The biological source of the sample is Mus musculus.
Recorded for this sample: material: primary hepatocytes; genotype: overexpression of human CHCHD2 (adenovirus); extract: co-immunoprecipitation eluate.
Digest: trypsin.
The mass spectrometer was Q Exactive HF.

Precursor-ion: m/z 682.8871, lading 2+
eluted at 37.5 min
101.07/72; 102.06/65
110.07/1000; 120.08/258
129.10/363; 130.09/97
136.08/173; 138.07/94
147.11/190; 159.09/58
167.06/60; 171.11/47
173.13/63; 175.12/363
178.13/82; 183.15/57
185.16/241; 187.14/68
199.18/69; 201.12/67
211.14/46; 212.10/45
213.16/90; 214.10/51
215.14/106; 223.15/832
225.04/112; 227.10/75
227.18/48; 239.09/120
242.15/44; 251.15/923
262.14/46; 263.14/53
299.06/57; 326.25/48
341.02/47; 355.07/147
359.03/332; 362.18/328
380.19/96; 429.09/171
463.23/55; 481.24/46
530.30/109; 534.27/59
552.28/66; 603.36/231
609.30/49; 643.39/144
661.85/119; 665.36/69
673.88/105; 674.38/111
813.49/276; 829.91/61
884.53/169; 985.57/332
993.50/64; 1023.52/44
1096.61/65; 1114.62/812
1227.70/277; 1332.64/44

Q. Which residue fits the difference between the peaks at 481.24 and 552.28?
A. The spacing comes out at 71.04. That corresponds to alanine (A), residue mass 71.04.

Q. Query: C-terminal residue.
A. Arginine (R).

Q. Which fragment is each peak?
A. {"y1 +R": 175.12, "y5": 530.30, "y6 +L": 643.39, "y8 +GI": 813.49, "y9 +A": 884.53, "y10 +T": 985.57, "y11 +E": 1114.62, "y12 +L": 1227.70, "b2 +HL": 251.15, "b3 +E": 380.19, "b4 +T": 481.24, "b5 +A": 552.28, "b6 +G": 609.30, "y11-H2O": 1096.61, "b3-H2O": 362.18, "b4-H2O": 463.23, "b5-H2O": 534.27, "a2": 223.15, "precursor-H2O^2+": 673.88, "precursor-NH3^2+": 674.38, "int. GI": 171.11, "int. IL-CO": 199.18, "int. IL": 227.18, "int. AGI": 242.15, "imm. E": 102.06, "imm. H": 110.07}

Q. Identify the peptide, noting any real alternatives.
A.
#1 HLETAGILGANIR | near certain

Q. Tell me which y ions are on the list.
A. y1, y5, y6, y8, y9, y10, y11 and y12.

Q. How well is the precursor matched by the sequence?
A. Expected m/z 682.8859; deviation +1.8 ppm.

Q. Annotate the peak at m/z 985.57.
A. m/z 985.57 corresponds to y10, i.e. the last 10 residues (TAGILGANIR), charge 1+.